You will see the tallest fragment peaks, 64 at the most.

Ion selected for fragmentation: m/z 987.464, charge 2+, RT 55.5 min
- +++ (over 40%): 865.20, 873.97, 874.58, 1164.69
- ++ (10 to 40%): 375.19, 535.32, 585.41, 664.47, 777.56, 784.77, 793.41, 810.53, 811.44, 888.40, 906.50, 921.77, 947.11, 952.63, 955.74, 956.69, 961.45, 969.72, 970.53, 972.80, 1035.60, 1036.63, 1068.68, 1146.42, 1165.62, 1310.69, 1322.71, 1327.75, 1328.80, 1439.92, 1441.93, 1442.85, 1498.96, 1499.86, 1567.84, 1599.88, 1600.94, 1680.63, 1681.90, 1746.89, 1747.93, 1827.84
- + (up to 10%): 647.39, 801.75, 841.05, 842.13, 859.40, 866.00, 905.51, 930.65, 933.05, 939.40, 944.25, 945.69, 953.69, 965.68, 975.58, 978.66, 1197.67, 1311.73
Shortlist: {"(+57.02)-GIM(+15.99)TGNYEEEIEQLFK": 0.80, "other": 0.20}
Annotation: y14 2+ 873.97; y14-H2O 2+ 865.20; y9 1164.69; y10 1327.75; y13 1599.88; y5 664.47; y8 1035.60; y7 906.50; y14 1746.89; y9 M+1 1165.62; y13 M+1 1600.94; y6 777.56; y10 M+1 1328.80; b7 810.53; y4 535.32; y14 M+1 1747.93; b11 1310.69; y8 M+1 1036.63; b3 375.19; y11 M+1 1442.85; y11 1441.93; b13 1567.84; b7 M+1 811.44; b7-NH3 793.41; b15 1827.84; b10 1197.67; b11 M+1 1311.73; y15 2+ 930.65; precursor-H2O 2+ 978.66; b8 939.40; b6 647.39

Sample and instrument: The origin of the sample is Bacillus subtilis subsp. subtilis str. 168. Recorded for this sample: strain: 168 trp+; material: cells (intracellular proteins); extract: Lys-C digest; method: LTQ Orbitrap Elite, CID. For these spectra the fragmentation method was CID. Fragment tolerance: 0.5 m/z.